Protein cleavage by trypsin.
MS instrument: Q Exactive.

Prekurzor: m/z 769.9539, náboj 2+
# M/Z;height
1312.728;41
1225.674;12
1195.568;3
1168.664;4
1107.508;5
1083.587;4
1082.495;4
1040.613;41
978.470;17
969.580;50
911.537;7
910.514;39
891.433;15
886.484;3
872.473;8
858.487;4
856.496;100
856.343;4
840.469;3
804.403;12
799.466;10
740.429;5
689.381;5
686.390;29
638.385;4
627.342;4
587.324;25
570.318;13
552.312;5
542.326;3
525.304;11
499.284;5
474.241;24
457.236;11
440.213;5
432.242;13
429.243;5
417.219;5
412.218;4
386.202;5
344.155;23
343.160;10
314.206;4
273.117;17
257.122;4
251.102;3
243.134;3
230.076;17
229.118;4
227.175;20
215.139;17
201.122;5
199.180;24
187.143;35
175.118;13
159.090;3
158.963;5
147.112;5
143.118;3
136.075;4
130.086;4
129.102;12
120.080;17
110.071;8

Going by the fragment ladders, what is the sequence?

The precursor appears at m/z 769.9539 with charge 2+; its neutral mass is 1537.893 Da.

From a start of water plus a proton (19.018), the y ions read from the C-terminal end:
y1 175.118: +156.100 = R
y? 417.219: +242.101 = maybe N + Q; order not shown
y? 474.241: +57.022 = G
y? 587.324: +113.083 = L/I
y? 686.390: +99.066 = V
y? 856.496: +170.106 = maybe A + V, or G + L/I; order not shown
y? 969.580: +113.084 = L/I
y? 1040.613: +71.033 = A
y? 1168.664: +128.051 = Q
y? 1312.728: +144.064 = maybe G + S; order not shown
The whole peptide (MH+) lies 226.17 above the last y ion, matching maybe L/I + L/I

b series, read from the N-terminus, beginning at a proton (1.007):
b2 227.175: +226.168 = maybe L/I + L/I
b3 314.206: +87.031 = S
b5 499.284: +185.078 = maybe A + N, or G + Q; order not shown
b6 570.318: +71.034 = A
b8 740.429: +170.111 = maybe A + V, or G + L/I; order not shown

Across the two ladders, b 314.206 to the complement of y 1168.664: 57.04 = G
Across the two ladders, b 740.429 to the complement of y 856.496: 57.02 = G
Across the two ladders, b 740.429 to the complement of y 686.390: 113.09 = L/I

The steps fix <gap 226.168>SGQALGLVLG<gap 242.101>R, where a mass stands for residues that they leave open. Each L may be isoleucine.

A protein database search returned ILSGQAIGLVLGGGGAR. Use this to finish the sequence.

The gap of 226.168 is IL, calculated 226.168.
The gap of 242.101 is GGGA, calculated 242.102.
The peptide's calculated mass is 1537.894 Da.

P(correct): 0.99
Fragment matches: 175.118 [y1] | 199.180 [a2] | 201.122 [internal LS] | 227.175 [b2] | 257.122 [internal GQA] | 273.117 [internal SGQ] | 314.206 [b3] | 344.155 [internal SGQA] | 386.202 [internal LSGQ] | 417.219 [y5] | 474.241 [y6] | 499.284 [b5] | 542.326 [a6] | 552.312 [b6-H2O] | 570.318 [b6] | 587.324 [y7] | 686.390 [y8] | 740.429 [b8] | 856.496 [y10] | 969.580 [y11] | 1040.613 [y12] | 1168.664 [y13] | 1312.728 [y15]